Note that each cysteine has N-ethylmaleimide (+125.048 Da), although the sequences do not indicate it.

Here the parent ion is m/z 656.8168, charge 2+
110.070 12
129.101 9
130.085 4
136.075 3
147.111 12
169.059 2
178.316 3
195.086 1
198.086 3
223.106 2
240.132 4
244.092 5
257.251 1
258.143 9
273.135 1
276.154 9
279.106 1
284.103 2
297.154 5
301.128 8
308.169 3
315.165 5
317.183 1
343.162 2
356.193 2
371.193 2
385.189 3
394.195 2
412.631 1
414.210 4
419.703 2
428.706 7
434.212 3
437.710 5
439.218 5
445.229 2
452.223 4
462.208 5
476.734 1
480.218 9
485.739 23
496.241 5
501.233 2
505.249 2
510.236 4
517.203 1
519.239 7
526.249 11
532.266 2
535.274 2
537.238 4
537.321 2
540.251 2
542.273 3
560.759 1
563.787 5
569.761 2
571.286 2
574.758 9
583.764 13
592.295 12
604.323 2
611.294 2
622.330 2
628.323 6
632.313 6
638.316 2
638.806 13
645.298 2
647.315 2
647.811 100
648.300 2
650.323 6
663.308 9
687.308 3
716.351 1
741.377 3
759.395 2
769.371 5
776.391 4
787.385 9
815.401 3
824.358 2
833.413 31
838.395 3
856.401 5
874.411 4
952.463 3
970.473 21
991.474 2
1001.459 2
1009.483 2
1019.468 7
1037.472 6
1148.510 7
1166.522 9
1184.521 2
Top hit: EGGVHGLHSYEK
Certainty: 99%
Lower-ranked matches: -
Matched intensity: 80%
Precursor neutral mass: 1311.619 Da
Peptide ends: one end was not made by the enzyme
Residues whose order the peaks leave open: none
Fragment assignments: 110.070 = immonium H; 129.101 = y(1)-H2O+; 130.085 = y(1)-NH3+; 136.075 = immonium Y; 147.111 = y(1)+; 169.059 = b(2)-H2O+; 195.086 = int(HG); 244.092 = b(3)+; 258.143 = y(2)-H2O+; 276.154 = y(2)+; 308.169 = int(HGL); 315.165 = a(4)+; 343.162 = b(4)+; 385.189 = b(8)-H2O++; 394.195 = b(8)++; 428.706 = b(9)-H2O++; 437.710 = b(9)++; 439.218 = y(3)+; 445.229 = int(HGLH); 452.223 = a(5)+; 462.208 = b(5)-H2O+; 476.734 = y(8)-H2O++; 480.218 = b(5)+; 485.739 = y(8)++; 510.236 = b(10)-H2O++; 517.203 = int(HSYE); 519.239 = b(10)++; 526.249 = y(4)+; 535.274 = y(9)++; 537.238 = b(6)+; 563.787 = y(10)++; 574.758 = b(11)-H2O++; 583.764 = b(11)++; 592.295 = y(11)++; 622.330 = a(7)+; 632.313 = b(7)-H2O+; 645.298 = y(5)-H2O+; 647.811 = precursor-H2O++; 648.300 = precursor-NH3++; 650.323 = b(7)+; 663.308 = y(5)+; 769.371 = b(8)-H2O+; 776.391 = y(6)+; 787.385 = b(8)+; 815.401 = y(7)-H2O+; 833.413 = y(7)+; 856.401 = b(9)-H2O+; 874.411 = b(9)+; 952.463 = y(8)-H2O+; 970.473 = y(8)+; 1009.483 = a(10)+; 1019.468 = b(10)-H2O+; 1037.472 = b(10)+; 1148.510 = b(11)-H2O+; 1166.522 = b(11)+

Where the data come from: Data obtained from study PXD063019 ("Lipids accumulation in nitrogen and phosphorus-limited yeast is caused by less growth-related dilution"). Species listed for the study: Yarrowia lipolytica and Rhodotorula toruloides. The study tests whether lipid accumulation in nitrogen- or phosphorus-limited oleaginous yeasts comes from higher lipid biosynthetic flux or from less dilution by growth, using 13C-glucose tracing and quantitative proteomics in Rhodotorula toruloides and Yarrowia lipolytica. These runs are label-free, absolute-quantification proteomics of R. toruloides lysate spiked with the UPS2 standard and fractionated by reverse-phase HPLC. Recorded for this sample: strain: IFO0880; material: cells; method: label-free data-dependent acquisition, Orbitrap Fusion Lumos. Proteolysis was carried out with trypsin. Fragmentation type: HCD.